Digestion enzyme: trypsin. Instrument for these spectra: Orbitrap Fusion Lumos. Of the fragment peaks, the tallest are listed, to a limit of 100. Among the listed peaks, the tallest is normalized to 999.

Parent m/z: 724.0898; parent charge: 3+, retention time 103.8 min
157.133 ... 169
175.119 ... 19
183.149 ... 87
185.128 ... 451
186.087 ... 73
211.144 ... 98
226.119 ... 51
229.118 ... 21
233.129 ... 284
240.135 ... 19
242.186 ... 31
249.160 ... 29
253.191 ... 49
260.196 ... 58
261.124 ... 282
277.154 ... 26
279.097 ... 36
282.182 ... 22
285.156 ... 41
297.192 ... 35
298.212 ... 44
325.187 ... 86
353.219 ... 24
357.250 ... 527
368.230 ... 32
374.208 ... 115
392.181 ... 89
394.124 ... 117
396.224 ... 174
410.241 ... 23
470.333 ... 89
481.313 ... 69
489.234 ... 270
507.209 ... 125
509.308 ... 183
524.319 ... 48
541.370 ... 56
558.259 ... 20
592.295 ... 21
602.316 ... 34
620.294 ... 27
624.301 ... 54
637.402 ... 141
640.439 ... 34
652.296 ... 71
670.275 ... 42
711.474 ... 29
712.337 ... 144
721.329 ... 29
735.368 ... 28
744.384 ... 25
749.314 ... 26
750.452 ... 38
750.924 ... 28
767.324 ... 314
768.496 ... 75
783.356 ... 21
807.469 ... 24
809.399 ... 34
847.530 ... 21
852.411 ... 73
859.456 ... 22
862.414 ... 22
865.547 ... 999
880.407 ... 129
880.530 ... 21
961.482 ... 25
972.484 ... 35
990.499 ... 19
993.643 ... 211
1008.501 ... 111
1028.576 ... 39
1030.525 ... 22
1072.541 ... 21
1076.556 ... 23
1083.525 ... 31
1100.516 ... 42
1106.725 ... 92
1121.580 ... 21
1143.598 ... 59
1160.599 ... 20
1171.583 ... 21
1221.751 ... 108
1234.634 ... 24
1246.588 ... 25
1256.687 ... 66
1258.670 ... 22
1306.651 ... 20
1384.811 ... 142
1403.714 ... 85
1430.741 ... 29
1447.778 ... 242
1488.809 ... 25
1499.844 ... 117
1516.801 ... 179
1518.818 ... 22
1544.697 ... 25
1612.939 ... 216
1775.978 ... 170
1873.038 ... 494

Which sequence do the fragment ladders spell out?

A precursor at m/z 724.0898 with charge 3+ means a neutral mass of 2169.248 Da.

y-ion series, C-terminus onward, starting at 19.018 (water plus a proton):
y2 260.196: +241.178 = possibly K + L/I (order not shown)
y3 357.250: +97.054 = P
y4 470.333: +113.083 = L/I
y5 541.370: +71.037 = A
y6 640.439: +99.069 = V
y7 711.474: +71.035 = A
y8 768.496: +57.022 = G
y9 865.547: +97.051 = P
y10 993.643: +128.096 = K
y11 1106.725: +113.082 = L/I
y12 1221.751: +115.026 = D
y13 1384.811: +163.060 = Y
y14 1499.844: +115.033 = D
y15 1612.939: +113.095 = L/I
y17 1873.038: +260.099 = possibly E + M, or P + Y (order not shown)
Subtracting the last y ion from MH+: 297.22 = a gap (residues unknown)

Here is the b series, read from the N-terminus and starting from a proton (1.007):
b2 185.128: +184.121 = possibly A + L/I (order not shown)
b3 298.212: +113.084 = L/I

From these steps alone: <gap 184.121>L<gap 260.099>LDYDLKPGAVALP<gap 241.178>. Mass does not tell L from I, so L stands for either.

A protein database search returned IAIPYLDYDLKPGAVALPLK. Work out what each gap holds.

The gap of 184.121 is IA, calculated 184.121.
The gap of 260.099 is PY, calculated 260.116.
The gap of 241.178 is LK, calculated 241.179.
The whole peptide comes to 2169.245 Da, against 2169.248 measured.

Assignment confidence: high, 99%
Fragment annotation: 260.196 is y2, 357.250 is y3, 470.333 is y4, 541.370 is y5, 640.439 is y6, 711.474 is y7, 768.496 is y8, 865.547 is y9, 993.643 is y10, 1106.725 is y11, 1221.751 is y12, 1384.811 is y13, 1499.844 is y14, 1612.939 is y15, 1775.978 is y16, 1873.038 is y17, 185.128 is b2, 298.212 is b3, 242.186 is y2-H2O, 157.133 is a2, 183.149 is int. IP-CO, 211.144 is int. IP, 226.119 is int. PGA, 229.118 is int. LD, 233.129 is int. PY-CO, 249.160 is int. YL-CO, 261.124 is int. PY, 277.154 is int. YL, 279.097 is int. DY, 282.182 is int. AIP, 325.187 is int. PGAV, 374.208 is int. IPY, 392.181 is int. YLD, 394.124 is int. DYD, 396.224 is int. PGAVA, 489.234 is int. PYLD, 507.209 is int. LDYD, 509.308 is int. PGAVAL, 652.296 is int. PYLDY, 767.324 is int. PYLDYD